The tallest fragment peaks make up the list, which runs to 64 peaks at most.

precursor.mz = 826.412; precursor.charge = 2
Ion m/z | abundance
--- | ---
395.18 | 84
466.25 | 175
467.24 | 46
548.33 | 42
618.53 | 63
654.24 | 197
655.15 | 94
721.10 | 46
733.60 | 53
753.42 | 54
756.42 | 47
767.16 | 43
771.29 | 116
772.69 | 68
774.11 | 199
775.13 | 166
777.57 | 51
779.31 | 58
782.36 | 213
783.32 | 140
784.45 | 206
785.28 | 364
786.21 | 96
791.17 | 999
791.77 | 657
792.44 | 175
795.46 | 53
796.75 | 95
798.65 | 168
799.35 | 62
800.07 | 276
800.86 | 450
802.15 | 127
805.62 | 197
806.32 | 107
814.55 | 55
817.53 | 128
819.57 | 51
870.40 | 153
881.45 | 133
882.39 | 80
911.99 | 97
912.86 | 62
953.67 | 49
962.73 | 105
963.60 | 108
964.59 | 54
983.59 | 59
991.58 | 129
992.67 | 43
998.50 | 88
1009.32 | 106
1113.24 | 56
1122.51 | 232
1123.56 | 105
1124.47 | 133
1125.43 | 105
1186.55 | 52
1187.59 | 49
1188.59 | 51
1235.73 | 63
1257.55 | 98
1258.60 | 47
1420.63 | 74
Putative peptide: IVDSLDGAVQGMAYGR [99%]
PTMs: none; Calculated monoisotopic mass: 1650.8036 Da; Matched intensity: 25%; Backbone bonds with an ion: 8 of 15; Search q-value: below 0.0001
Assignments: [(395.18, "y3"), (466.25, "y4"), (467.24, "y4+i"), (654.24, "y6"), (655.15, "y6+i"), (753.42, "b8-H2O"), (771.29, "b8"), (782.36, "y7"), (817.53, "precursor-H2O^2"), (870.40, "b9"), (881.45, "y8"), (882.39, "y8+i"), (998.50, "b10"), (1009.32, "y10"), (1124.47, "y11"), (1125.43, "y11+i"), (1186.55, "b12"), (1257.55, "b13"), (1258.60, "b13+i"), (1420.63, "b14")]

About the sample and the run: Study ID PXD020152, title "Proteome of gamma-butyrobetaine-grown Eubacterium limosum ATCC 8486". The sample analysed here came from Eubacterium limosum. Experimental condition: strain: ATCC 8486; genome: CP019962.1; material: cells; treatment: gamma-butyrobetaine as growth substrate; dose: 50 mM; medium: defined anaerobic low salt medium. Digestion: trypsin. The measurements were made on Orbitrap Fusion. MS2 resolution: low (0.5 m/z tolerance).